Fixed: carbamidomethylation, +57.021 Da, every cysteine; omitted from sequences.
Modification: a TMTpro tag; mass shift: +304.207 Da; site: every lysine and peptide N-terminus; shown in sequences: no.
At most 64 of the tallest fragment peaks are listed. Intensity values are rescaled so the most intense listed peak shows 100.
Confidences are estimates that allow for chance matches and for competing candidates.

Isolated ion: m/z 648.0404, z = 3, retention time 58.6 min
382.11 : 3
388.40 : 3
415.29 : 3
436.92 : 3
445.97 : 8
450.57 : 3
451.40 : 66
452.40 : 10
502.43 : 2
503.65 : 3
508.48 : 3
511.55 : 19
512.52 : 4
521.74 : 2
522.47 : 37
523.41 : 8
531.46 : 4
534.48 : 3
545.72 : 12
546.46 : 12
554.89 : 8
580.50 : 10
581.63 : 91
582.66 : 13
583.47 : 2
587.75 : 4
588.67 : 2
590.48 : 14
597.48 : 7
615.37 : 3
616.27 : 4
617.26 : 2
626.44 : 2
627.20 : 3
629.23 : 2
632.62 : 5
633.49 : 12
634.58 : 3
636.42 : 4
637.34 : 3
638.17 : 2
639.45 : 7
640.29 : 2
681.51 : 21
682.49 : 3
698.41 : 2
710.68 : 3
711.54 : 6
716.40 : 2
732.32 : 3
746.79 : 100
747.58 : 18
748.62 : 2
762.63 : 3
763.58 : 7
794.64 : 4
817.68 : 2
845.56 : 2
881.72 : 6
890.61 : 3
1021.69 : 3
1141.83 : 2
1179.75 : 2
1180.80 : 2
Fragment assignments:
451.40	y1
522.47	y2
763.58	y4
1180.80	y8
633.49	b3
762.63	b4
890.61	b5
1021.69	b6
511.55	b6++
554.89	b7++
1179.75	b8
590.48	b8++
746.79	b11++
545.72	b7-H2O++
581.63	b8-H2O++
452.40	y1 isotope
523.41	y2 isotope
634.58	b3 isotope
Sequence: TVQEQMSALQAK
ID confidence: 99%
Chemical formula: C71[13C]14H146N18[15N]4O26S; Error: +7.4 ppm; Backbone bonds with an ion: 8 of 11; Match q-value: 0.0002; Source protein: Kinesin-like protein KIF15 (KIF15, Q9NS87); Species: Homo sapiens; Stretches of unproven order: T1-Q3, L9-Q10

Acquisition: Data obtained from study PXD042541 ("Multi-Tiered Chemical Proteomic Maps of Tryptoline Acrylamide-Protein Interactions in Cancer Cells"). The origin of the sample is Homo sapiens. Human cancer cells treated with alkynylated stereoprobes; labelled proteins enriched and analysed by multiplexed chemoproteomic LC-MS/MS on Orbitrap Fusion/Eclipse. Digestion protease: trypsin. The spectra were recorded with CID fragmentation. MS2 resolution: low (0.5 m/z tolerance).